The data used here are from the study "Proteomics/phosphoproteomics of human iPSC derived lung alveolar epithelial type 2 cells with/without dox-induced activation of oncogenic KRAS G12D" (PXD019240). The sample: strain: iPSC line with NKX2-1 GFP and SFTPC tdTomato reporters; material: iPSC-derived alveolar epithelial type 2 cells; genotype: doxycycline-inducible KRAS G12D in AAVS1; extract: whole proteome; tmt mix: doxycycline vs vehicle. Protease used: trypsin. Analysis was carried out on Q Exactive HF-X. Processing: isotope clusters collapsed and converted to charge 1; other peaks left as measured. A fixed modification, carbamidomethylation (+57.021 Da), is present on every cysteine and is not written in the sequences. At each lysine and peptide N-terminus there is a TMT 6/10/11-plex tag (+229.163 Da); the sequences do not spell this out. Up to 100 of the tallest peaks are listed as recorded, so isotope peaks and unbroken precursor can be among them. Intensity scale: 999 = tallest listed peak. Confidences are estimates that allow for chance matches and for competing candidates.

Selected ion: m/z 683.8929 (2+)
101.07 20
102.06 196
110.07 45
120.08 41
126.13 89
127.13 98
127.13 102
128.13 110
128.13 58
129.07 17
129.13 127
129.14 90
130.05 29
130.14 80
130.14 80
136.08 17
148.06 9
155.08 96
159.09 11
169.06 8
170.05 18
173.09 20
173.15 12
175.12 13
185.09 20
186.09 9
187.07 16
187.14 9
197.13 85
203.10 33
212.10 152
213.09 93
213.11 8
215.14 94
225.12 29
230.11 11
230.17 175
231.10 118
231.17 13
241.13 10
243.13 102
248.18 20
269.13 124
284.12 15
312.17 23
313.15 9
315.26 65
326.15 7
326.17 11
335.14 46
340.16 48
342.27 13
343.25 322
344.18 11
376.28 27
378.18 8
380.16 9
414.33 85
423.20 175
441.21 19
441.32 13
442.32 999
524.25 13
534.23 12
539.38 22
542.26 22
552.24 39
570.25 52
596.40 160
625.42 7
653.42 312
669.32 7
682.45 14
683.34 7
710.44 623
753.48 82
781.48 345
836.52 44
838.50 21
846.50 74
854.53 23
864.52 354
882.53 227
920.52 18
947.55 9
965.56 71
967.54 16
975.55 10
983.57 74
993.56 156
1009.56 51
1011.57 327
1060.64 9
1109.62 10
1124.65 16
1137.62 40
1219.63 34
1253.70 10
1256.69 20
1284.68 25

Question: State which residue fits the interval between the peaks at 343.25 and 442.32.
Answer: The separation is 99.07, consistent with valine (V) at residue mass 99.07.

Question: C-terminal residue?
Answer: R = arginine.

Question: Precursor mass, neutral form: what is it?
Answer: M = (m/z − 1.00728) × 2 = 1365.771 Da.

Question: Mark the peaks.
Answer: 175.12: y1+ +R, 343.25: b1+ +L, 442.32: b2+ +V, 596.40: b4+ +GP, 653.42: b5+ +G, 781.48: b6+ +Q, 315.26: a1+, 414.33: a2+, 625.42: a5+, 753.48: a6+, 212.10: internal GPG, 340.16: internal GPGQ, 101.07: Q immonium, 159.09: W immonium, 230.17: cleaved tag, 126.13: reporter ion, 127.13: reporter ion, 127.13: reporter ion, 128.13: reporter ion, 128.13: reporter ion, 129.13: reporter ion, 129.14: reporter ion, 130.14: reporter ion, 130.14: reporter ion, 213.11: internal GPG M+1, 231.17: cleaved tag M+1

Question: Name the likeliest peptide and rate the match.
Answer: LVGPGQWPGAR (fairly confident)

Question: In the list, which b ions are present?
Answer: b1, b2, b4, b5 and b6.

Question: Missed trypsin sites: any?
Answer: None were missed.